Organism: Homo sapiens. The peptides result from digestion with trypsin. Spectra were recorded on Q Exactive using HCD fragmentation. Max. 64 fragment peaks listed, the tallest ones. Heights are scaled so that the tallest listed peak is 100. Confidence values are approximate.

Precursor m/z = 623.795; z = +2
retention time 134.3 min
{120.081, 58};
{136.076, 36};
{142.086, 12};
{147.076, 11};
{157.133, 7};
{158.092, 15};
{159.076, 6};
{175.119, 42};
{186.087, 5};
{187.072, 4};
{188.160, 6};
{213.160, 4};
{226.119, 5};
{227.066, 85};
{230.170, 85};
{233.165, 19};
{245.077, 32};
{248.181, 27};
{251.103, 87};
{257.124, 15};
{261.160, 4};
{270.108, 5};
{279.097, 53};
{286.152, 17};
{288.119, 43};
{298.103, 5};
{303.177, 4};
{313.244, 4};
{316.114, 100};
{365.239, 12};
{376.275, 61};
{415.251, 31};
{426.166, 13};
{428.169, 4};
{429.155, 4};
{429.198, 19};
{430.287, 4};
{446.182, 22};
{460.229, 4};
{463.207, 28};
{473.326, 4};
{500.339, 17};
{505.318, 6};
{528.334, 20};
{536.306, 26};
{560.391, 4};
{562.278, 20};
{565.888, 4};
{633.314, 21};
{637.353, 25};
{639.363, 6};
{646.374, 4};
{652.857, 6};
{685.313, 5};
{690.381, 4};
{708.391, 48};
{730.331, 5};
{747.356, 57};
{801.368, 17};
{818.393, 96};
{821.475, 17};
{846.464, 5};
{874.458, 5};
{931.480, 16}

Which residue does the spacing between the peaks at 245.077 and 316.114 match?
The peaks are 71.037 apart, matching alanine (A) with residue mass 71.037.

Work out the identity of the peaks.
175.119  y1
303.177  y2
463.207  y3
562.278  y4
633.314  y5
747.356  y6
818.393  y7
931.480  y8
245.077  b2
316.114  b3
429.198  b4
685.313  b7
158.092  y1-17
286.152  y2-17
446.182  y3-17
730.331  y6-17
801.368  y7-17
227.066  b2-18
298.103  b3-18
288.119  a3
159.076  int DA-28
186.087  int AN
187.072  int DA
257.124  int ANA

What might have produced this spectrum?
[Acetyl]-SDALANAVC[Carbamidomethyl]QR
Reliability: 99%
Lower-ranked matches: none close

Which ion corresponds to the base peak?
m/z 316.114 is due to b3, that is, the first 3 residues (SDA), charge 1+.

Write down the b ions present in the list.
b2, b3, b4 and b7.

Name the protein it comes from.
LIM and senescent cell antigen-like-containing domain protein 2 (LIMS2, Q7Z4I7), residues 7 to 17.